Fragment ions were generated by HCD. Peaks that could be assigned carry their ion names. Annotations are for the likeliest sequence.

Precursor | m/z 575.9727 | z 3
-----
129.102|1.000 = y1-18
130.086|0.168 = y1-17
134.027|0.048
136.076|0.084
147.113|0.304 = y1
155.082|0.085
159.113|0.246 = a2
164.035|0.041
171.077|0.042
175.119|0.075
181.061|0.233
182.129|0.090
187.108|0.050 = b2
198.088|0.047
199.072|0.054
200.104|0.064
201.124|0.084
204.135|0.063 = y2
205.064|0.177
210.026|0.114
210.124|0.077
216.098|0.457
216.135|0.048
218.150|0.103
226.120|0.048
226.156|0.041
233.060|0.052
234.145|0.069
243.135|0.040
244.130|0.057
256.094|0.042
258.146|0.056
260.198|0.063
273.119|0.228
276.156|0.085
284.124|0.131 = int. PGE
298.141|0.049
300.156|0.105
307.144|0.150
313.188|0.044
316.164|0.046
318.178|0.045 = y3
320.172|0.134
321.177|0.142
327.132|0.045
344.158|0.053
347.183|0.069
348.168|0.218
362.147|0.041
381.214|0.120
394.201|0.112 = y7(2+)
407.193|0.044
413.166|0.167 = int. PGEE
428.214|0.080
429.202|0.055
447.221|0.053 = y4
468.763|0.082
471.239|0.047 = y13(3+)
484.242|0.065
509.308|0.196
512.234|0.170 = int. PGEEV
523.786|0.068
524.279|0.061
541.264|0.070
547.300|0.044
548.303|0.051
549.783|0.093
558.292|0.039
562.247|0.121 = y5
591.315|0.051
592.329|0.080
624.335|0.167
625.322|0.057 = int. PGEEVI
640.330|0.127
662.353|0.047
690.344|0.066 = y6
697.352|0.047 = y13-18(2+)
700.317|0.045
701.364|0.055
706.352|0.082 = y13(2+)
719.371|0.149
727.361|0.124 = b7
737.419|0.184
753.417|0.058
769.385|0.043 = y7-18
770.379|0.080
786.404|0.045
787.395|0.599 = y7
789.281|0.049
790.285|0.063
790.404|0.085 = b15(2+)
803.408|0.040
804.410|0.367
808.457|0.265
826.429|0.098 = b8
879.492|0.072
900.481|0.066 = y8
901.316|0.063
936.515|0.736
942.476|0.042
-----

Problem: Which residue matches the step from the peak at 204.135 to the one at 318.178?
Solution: The step is 114.043; asparagine (N) has residue mass 114.043 and matches it.

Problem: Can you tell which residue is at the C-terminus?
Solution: K, lysine.

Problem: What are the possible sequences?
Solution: SVKPGEEVIPKDENGK
Match confidence: almost certain